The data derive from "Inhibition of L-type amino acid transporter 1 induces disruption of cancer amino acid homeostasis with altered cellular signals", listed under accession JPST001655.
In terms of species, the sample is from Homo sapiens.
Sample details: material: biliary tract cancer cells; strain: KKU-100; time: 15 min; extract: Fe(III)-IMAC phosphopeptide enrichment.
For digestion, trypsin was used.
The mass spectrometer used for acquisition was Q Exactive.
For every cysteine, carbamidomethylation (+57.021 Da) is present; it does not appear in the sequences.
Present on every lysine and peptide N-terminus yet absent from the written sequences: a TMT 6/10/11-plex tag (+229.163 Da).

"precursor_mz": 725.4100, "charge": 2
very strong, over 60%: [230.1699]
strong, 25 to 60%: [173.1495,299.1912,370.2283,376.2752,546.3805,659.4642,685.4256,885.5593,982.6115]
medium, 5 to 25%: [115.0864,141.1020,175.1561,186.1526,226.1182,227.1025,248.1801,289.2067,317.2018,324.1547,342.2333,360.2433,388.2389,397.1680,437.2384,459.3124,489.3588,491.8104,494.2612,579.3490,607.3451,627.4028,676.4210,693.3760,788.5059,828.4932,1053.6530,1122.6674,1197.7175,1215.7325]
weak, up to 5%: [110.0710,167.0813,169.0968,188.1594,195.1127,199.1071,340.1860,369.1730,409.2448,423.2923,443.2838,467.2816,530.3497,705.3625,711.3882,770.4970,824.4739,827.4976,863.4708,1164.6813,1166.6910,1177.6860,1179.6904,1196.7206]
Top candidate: S[Phospho]APPELGIK
Probability: 99%
PTMs: phosphorylation on S1
Molecular formula: C57[13C]8H111N12[15N]2O20P
Mass error: +0.6 ppm
Explained intensity: 59%
Bonds covered: 8 of 8
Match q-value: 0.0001
Species: Homo sapiens
Measured neutral mass: 1448.805 Da
Order taken from the database: none
Peak labels:
y1: 376.2752
y2: 489.3588
y3: 546.3805
y4: 659.4642
y5: 788.5059
y6: 885.5593
y6++: 443.2838
y7: 982.6115
y7++: 491.8104
y8: 1053.6530
b1: 397.1680
y5-H2O: 770.4970
b2-H3PO4: 370.2283
b3-H3PO4: 467.2816
b5-H3PO4: 693.3760
a1: 369.1730
parent-H3PO4++: 676.4210
AP-CO internal: 141.1020
AP internal: 169.0968
PP internal: 195.1127
PE-CO internal: 199.1071
PE internal: 227.1025
PPE internal: 324.1547
PEL internal: 340.1860
PPEL internal: 437.2384
PPELG internal: 494.2612
PPELGI internal: 607.3451
whole tag: 230.1699